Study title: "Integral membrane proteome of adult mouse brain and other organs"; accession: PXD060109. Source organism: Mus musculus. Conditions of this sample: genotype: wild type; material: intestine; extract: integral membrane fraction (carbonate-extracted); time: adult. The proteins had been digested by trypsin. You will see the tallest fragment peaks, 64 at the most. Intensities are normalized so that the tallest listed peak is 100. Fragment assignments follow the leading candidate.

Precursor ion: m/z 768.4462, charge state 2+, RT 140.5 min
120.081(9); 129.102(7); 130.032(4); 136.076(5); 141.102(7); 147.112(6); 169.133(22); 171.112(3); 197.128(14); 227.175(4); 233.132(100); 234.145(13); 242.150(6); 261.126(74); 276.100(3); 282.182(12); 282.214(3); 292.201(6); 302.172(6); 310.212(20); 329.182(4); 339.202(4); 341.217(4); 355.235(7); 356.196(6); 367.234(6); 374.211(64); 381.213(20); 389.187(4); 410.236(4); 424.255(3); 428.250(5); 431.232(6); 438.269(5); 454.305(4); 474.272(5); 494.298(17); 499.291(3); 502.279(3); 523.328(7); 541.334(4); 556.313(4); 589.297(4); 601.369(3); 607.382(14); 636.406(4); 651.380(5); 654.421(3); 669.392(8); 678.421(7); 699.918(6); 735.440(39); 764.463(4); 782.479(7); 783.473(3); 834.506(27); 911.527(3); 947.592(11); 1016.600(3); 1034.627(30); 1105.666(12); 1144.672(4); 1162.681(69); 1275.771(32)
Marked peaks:
147.112,y1
234.145,y2
381.213,y3
494.298,y4
607.382,y5
678.421,y6
735.440,y7
834.506,y8
947.592,y9
1034.627,y10
1105.666,y11
1162.681,y12
1275.771,y13
261.126,b2
374.211,b3
431.232,b4
589.297,b6
129.102,y1-H2O
1144.672,y12-H2O
197.128,b2-CH4SO
310.212,b3-CH4SO
356.196,b3-H2O
367.234,b4-CH4SO
438.269,b5-CH4SO
233.132,a2
171.112,int. LG
227.175,int. LL
242.150,int. LGA
329.182,int. LGAS
341.217,int. LVGA
355.235,int. LLGA
120.081,imm F
Interpretation: M(+15.99)LLGASLVGALLFSK
Chance of being right: 0.99
Lower-ranked matches: nothing close
Modified residues: oxidation on M1; Chemical formula: C71H122N16O19S; Calculated mass: 1534.8793 Da; Precursor mass error: -0.9 ppm; Matched intensity: 79%; Bond coverage: 13 of 14; From protein: Long-chain fatty acid transport protein 4 (Slc27a4, Q91VE0); Residues: 1-15; Measured neutral mass: 1534.878 Da